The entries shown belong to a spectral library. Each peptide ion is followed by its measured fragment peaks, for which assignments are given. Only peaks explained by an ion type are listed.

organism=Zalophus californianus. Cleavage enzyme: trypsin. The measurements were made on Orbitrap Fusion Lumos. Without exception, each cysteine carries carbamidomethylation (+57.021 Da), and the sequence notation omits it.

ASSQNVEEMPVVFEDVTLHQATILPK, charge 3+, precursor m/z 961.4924
159.077[10.9%](b2)  226.156[17.4%](y2-H2O)
244.167[100.0%](y2)  296.199[28.2%](int. PVV)
328.169[13.4%](int. MPV)  330.143[11.8%](int. SQN)
357.252[24.5%](y3)  358.163[12.9%](int. VEE)
390.138[8.9%](int. EEM)  471.189[19.5%](b5-NH3)
488.213[13.0%](b5)  570.260[10.7%](b6-NH3)
587.286[11.1%](b6)  687.343[14.7%](int. PVVFED)
770.484[14.1%](y7)  806.449[9.1%](y14^2)
907.547[22.4%](y8)  954.045[19.5%](y17^2)
1121.679[18.4%](y10)  1220.744[10.0%](y11)
1335.776[15.3%](y12)  1464.821[16.0%](y13)
1465.827[17.6%](y13 isotope)  1611.894[36.7%](y14)
1710.964[10.0%](y15)  1711.963[13.3%](y15 isotope)
Estimated probability: 99%

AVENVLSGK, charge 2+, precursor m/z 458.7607
102.055[5.7%](imm(E))  129.102[26.3%](y1-H2O)
130.086[6.2%](y1-NH3)  143.118[100.0%](a2)
147.112[13.0%](y1)  171.112[26.0%](b2)
173.128[3.9%](int. LS-CO)  186.124[8.9%](y2-H2O)
201.123[8.8%](int. LS)  204.134[12.0%](y2)
214.118[5.7%](int. NV)  216.098[6.8%](int. EN-CO)
226.082[4.5%](int. EN-H2O)  229.118[3.7%](int. VE)
244.093[13.6%](int. EN)  258.145[2.9%](int. LSG)
291.166[42.8%](y3)  325.150[9.5%](int. VEN-H2O)
343.161[19.0%](int. VEN)  386.239[3.0%](y4-H2O)
404.251[29.9%](y4)  456.244[2.8%](int. ENVL)
486.293[3.6%](y5-NH3)  503.319[9.1%](y5)
600.332[2.5%](y6-NH3)  617.363[20.0%](y6)
728.393[11.5%](y7-H2O)  746.404[55.9%](y7)
845.468[3.1%](y8)
Estimated probability: 99%

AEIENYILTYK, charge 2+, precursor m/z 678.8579
129.103[23.4%](y1-H2O)  130.087[12.1%](y1-NH3)
136.076[28.5%](imm(Y))  147.113[23.9%](y1)
173.093[71.9%](a2)  187.145[12.6%](int. LT-CO)
197.130[11.7%](int. LT-H2O)  199.182[15.8%](int. IL-CO)
201.088[100.0%](b2)  215.140[37.3%](int. LT)
216.099[12.7%](int. EN-CO)  227.177[10.6%](int. IL)
243.136[22.7%](int. EI)  244.095[9.9%](int. EN)
250.120[6.4%](int. NY-CO)  278.116[13.5%](int. NY)
310.178[31.2%](y2)  314.174[14.2%](b3)
357.179[10.7%](int. IEN)  389.149[8.1%](int. ENY-H2O)
391.201[17.9%](int. NYI)  407.159[19.4%](int. ENY)
411.227[50.9%](y3)  506.302[7.9%](y4-H2O)
520.245[19.6%](int. IENY)  524.312[51.6%](y4)
637.397[32.5%](y5)  720.325[6.0%](b6)
800.455[26.2%](y6)  897.474[6.2%](y7-NH3)
914.504[58.3%](y7)  1025.535[15.7%](y8-H2O)
1043.548[72.1%](y8)  1156.633[31.9%](y9)
Estimated probability: 99%

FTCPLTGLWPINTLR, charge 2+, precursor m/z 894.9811
159.076[3.6%](int. TG)  159.092[6.7%](imm(W))
175.119[13.6%](y1)  183.149[16.5%](int. PL-CO)
197.129[4.2%](int. LT-H2O)  211.145[11.5%](int. PL)
215.139[4.9%](int. LT)  221.129[5.7%](a2)
231.113[11.1%](b2-H2O)  249.124[4.9%](b2)
262.087[4.6%](int. TC)  288.204[16.2%](y2)
294.182[7.6%](int. PLT-H2O)  312.193[7.7%](int. PLT)
325.188[7.2%](int. PIN)  369.215[6.9%](int. PLTG)
371.177[17.3%](int. CPL)  389.251[4.6%](y3)
391.145[28.2%](b3-H2O)  409.156[7.6%](b3)
482.299[7.6%](int. PLTGL)  486.270[4.3%](y4-NH3)
503.297[6.6%](y4)  668.377[5.1%](int. PLTGLW)
681.901[4.0%](y12-H2O^2)  696.407[9.7%](y6-NH3)
713.433[82.7%](y6)  882.488[6.1%](y7-NH3)
899.513[62.5%](y7)  1012.596[18.6%](y8)
1069.620[79.7%](y9)  1170.669[68.9%](y10)
1283.755[15.5%](y11)  1362.785[3.6%](y12-H2O)
1363.783[4.6%](y12-NH3)  1380.805[100.0%](y12)
1540.836[6.1%](y13)
Estimated probability: 99%